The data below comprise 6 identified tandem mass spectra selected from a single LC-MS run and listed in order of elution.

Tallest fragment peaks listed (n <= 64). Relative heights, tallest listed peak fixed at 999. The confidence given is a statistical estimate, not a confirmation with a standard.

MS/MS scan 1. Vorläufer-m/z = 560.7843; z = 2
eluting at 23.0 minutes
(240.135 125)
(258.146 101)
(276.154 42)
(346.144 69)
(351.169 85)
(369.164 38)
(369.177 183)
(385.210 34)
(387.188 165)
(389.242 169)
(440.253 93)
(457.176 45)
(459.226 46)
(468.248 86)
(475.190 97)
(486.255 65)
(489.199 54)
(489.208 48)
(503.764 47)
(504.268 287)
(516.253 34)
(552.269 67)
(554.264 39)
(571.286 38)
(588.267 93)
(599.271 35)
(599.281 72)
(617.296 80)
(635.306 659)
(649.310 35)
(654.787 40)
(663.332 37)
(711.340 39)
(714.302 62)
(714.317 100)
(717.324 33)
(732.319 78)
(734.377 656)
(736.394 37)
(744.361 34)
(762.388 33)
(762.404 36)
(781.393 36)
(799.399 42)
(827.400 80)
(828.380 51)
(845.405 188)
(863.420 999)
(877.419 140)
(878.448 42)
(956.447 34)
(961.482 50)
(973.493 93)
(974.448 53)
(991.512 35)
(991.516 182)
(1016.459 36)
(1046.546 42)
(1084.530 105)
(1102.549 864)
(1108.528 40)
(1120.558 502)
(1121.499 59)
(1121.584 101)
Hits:
1. EKEVMDLEK, very strong, 99%
Formula: C47H81N11O18S
Peaks accounted for:
mz,ion
276.154,y2 +EK
389.242,y3 +L
504.268,y4 +D
635.306,y5 +M
734.377,y6 +V
863.420,y7 +E
991.512,y8 +K
258.146,b2 +EK
387.188,b3 +E
486.255,b4 +V
617.296,b5 +M
732.319,b6 +D
845.405,b7 +L
974.448,b8 +E
973.493,y8-H2O
240.135,b2-H2O
369.177,b3-H2O
468.248,b4-H2O
599.281,b5-H2O
714.317,b6-H2O
827.400,b7-H2O
828.380,b7-NH3
956.447,b8-H2O
552.269,p-NH3++
1120.558,p
346.144,internal VMD
459.226,internal VMDL
489.199,internal MDLE

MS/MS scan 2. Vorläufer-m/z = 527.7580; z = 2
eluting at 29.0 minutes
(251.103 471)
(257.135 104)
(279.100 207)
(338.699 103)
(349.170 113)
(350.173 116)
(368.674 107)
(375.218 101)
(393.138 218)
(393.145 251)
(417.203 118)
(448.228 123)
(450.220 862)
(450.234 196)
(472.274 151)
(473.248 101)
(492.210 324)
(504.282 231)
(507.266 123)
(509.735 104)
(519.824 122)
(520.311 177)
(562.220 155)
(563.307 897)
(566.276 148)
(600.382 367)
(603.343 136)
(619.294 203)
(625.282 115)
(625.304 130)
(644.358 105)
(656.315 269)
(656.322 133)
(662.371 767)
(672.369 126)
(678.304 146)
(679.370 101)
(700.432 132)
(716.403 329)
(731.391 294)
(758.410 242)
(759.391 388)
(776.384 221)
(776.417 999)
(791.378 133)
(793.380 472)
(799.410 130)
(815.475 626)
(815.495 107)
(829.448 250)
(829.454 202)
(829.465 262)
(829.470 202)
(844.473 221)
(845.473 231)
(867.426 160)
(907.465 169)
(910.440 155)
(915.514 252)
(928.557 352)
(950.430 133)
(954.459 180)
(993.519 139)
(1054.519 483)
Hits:
1. DYNVLTSDK, very strong, 99%
Formula: C45H71N11O18
Peaks accounted for:
mz,ion
349.170,y3 +SDK
450.220,y4 +T
563.307,y5 +L
662.371,y6 +V
776.417,y7 +N
279.100,b2 +DY
393.138,b3 +N
492.210,b4 +V
793.380,b7 +LTS
644.358,y6-H2O
758.410,y7-H2O
759.391,y7-NH3
251.103,a2

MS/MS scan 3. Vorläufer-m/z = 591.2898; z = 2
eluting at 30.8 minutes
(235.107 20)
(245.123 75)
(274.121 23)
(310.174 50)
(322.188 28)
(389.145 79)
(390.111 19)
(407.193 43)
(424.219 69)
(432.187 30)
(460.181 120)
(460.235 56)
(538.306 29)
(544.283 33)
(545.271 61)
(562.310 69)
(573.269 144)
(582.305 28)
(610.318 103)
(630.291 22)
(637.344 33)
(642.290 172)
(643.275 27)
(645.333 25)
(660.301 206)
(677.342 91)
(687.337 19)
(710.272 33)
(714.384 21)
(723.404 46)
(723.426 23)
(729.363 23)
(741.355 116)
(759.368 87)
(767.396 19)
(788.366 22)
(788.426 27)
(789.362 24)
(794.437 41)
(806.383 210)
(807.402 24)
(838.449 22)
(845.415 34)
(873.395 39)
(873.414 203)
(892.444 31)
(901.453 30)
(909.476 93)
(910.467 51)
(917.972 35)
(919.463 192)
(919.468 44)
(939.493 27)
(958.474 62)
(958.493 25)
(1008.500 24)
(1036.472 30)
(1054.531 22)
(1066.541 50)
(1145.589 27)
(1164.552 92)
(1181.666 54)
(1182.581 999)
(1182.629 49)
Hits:
1. DFLEDQMKR, very strong, 99%
Formula: C50H80N14O17S
Peaks accounted for:
mz,ion
562.310,y4
677.342,y5 +D
806.383,y6 +E
919.468,y7 +L
460.235,y7++
1066.541,y8 +F
788.366,y6-H2O
789.362,y6-NH3
901.453,y7-H2O
235.107,a2

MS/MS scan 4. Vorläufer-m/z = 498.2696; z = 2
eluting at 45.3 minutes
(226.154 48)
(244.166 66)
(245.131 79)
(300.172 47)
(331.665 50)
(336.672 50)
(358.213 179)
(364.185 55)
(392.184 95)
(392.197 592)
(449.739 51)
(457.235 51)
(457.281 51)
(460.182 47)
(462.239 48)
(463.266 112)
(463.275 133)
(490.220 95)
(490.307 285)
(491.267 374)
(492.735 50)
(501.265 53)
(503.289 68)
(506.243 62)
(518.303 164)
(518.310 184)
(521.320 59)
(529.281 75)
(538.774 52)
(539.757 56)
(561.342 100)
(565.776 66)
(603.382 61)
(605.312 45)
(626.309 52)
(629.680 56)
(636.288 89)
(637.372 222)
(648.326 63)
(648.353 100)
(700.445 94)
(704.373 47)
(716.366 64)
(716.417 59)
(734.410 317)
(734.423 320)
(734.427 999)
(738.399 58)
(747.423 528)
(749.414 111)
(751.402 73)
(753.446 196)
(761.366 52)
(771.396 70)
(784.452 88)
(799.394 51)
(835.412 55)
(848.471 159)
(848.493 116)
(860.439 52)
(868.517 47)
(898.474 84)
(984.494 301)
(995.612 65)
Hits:
1. FNPFFVPK, strong, 90%
Formula: C52H70N10O10
Peaks accounted for:
mz,ion
244.166,y2 +PK
490.307,y4 +FV
637.372,y5 +F
734.423,y6 +P
848.471,y7 +N
506.243,b4
226.154,y2-H2O
636.288,b5-NH3

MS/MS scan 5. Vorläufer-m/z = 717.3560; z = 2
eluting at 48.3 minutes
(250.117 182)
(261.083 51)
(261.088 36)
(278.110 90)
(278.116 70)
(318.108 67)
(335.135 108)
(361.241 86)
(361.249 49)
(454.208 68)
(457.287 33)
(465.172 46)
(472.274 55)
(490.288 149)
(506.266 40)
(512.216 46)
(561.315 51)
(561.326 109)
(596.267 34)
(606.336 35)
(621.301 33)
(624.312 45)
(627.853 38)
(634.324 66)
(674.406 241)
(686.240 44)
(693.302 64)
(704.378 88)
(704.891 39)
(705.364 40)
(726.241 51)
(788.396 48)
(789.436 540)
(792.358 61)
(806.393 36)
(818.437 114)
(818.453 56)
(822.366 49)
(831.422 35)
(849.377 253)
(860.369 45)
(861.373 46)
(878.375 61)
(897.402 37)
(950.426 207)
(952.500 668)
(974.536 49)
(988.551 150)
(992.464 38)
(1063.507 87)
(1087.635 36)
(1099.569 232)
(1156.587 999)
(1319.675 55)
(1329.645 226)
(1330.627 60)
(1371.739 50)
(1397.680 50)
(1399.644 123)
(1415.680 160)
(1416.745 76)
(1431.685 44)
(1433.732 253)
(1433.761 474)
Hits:
1. NYGFYDLAETIK, very strong, 99%
Formula: C67H96N14O21
Peaks accounted for:
mz,ion
361.241,y3 +TIK
490.288,y4 +E
561.326,y5 +A
674.406,y6 +L
789.436,y7 +D
952.500,y8 +Y
1099.569,y9 +F
1156.587,y10 +G
278.116,b2 +NY
335.135,b3 +G
472.274,y4-H2O
261.088,b2-NH3
318.108,b3-NH3
465.172,b4-NH3
250.117,a2

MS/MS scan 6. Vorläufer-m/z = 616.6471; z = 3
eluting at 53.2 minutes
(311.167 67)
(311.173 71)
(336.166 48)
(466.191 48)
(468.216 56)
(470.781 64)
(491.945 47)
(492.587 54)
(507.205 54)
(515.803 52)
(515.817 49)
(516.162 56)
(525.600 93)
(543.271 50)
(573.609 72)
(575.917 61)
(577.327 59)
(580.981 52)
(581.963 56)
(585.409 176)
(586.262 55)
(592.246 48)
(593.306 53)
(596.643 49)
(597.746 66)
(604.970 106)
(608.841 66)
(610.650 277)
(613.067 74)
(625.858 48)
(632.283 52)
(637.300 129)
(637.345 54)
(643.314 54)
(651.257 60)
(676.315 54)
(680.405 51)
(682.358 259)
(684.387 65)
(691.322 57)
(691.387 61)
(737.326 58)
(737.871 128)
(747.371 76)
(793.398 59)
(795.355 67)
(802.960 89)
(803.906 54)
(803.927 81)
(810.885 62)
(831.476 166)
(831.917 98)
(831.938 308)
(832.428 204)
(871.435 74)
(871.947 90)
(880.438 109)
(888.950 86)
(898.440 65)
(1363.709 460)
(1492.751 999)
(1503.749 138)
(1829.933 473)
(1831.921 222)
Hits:
1. ANGLEDMSAKDMLALIR, strong, 90%
Formula: C77H134N22O26S2
Peaks accounted for:
mz,ion
585.409,y5
831.476,y7 +DM
515.803,y9++ +AK
1363.709,y12 +DMS
682.358,y12++
1492.751,y13 +E
831.938,y15++ +GL
888.950,y16++ +N
737.871,y13-H2O++
880.438,y16-NH3++
610.650,p-H2O+++

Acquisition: Sample organism: Chryseobacterium nematophagum. Conditions of this sample: material: culture supernatant (secreted proteins); time: overnight culture; extract: TCA precipitation. Cleavage enzyme: trypsin. Instrument of acquisition: timsTOF HT.